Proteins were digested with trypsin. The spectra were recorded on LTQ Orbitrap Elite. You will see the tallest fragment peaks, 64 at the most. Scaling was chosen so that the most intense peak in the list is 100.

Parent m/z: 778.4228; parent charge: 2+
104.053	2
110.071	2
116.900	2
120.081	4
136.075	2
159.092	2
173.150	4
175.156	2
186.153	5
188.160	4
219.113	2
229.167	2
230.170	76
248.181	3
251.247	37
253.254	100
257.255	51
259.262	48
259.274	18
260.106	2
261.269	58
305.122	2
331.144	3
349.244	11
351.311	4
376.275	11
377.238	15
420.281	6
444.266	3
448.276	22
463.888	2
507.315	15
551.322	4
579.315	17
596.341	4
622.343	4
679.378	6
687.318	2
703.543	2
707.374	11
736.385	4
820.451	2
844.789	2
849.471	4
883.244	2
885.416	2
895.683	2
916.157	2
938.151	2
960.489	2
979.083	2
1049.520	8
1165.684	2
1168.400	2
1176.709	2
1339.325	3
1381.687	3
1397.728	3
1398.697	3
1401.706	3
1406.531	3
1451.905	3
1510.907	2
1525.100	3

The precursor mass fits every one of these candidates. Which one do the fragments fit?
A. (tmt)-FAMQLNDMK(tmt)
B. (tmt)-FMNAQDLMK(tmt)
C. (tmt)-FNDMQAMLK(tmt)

(tmt)-FAMQLNDMK(tmt), choice A.

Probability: 0.99
Annotated peaks: 104.053 is immonium M; 120.081 is immonium F; 230.170 is cleaved tag; 331.144 is int. AMQ; 349.244 is a1; 376.275 is y1; 377.238 is b1; 420.281 is a2; 448.276 is b2; 507.315 is y2; 551.322 is a3; 579.315 is b3; 622.343 is y3; 679.378 is a4; 707.374 is b4; 736.385 is y4; 820.451 is b5; 849.471 is y5; 1049.520 is b7